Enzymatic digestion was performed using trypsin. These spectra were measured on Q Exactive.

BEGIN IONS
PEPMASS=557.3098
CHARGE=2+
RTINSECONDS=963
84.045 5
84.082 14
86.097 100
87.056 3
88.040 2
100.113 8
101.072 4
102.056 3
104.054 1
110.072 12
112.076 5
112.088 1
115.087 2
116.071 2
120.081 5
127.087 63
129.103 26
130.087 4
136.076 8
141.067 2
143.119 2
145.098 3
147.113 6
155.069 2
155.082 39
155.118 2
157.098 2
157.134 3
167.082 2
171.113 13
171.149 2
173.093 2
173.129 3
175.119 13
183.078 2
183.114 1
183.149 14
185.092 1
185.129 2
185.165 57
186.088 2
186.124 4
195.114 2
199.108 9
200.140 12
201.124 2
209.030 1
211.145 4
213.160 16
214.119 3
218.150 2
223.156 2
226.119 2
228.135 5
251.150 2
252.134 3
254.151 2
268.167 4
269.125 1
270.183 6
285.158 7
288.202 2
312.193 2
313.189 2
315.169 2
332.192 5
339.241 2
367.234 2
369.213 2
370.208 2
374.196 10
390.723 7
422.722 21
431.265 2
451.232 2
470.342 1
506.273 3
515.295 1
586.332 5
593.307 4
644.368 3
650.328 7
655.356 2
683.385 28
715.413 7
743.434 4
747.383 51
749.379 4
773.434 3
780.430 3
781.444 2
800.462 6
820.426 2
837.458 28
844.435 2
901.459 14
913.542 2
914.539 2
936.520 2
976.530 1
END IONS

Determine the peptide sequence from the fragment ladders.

The precursor m/z of 557.3098 at charge 2+ translates to a neutral mass of 1112.605 Da.

Beginning at water plus a proton (19.018), read the y ions from the C-terminus:
y1 175.119: +156.101 = R
y2 288.202: +113.083 = L/I
y4 506.273: +218.071 = a gap, perhaps A + M(+15.99), or M + S
y5 593.307: +87.034 = S
y6 650.328: +57.021 = G
y7 747.383: +97.055 = P
y8 844.435: +97.052 = P
y9 901.459: +57.024 = G
The whole peptide (MH+) lies 212.15 above the last y ion, matching a gap, perhaps L/I + V

From a start of one proton (1.007), the b ions read from the N-terminal end:
b2 213.160: +212.153 = a gap, perhaps L/I + V
b3 270.183: +57.023 = G
b4 367.234: +97.051 = P

These singly charged ions give only part of the sequence: <gap 212.153>GPPGS<gap 218.071>LR. L = Leu or Ile.

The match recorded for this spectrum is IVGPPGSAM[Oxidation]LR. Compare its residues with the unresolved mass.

The gap of 212.153 is IV, calculated 212.152.
The gap of 218.071 is AM[Oxidation], calculated 218.073.
Calculated mass 1112.601 Da; observed 1112.605 Da.

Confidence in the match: 0.99
Assignments:
* 86.097 = imm. L/I
* 104.054 = imm. M
* 112.088 = imm. R-NH3
* 175.119 = y1+
* 185.165 = a2+
* 213.160 = b2+
* 252.134 = int GPP
* 254.151 = int VGP
* 270.183 = b3+
* 288.202 = y2+
* 339.241 = a4+
* 367.234 = b4+
* 374.196 = y7++
* 390.723 = y8-CH4SO++
* 422.722 = y8++
* 451.232 = y9++
* 506.273 = y4+
* 586.332 = y6-CH4SO+
* 593.307 = y5+
* 650.328 = y6+
* 683.385 = y7-CH4SO+
* 747.383 = y7+
* 837.458 = y9-CH4SO+
* 844.435 = y8+
* 901.459 = y9+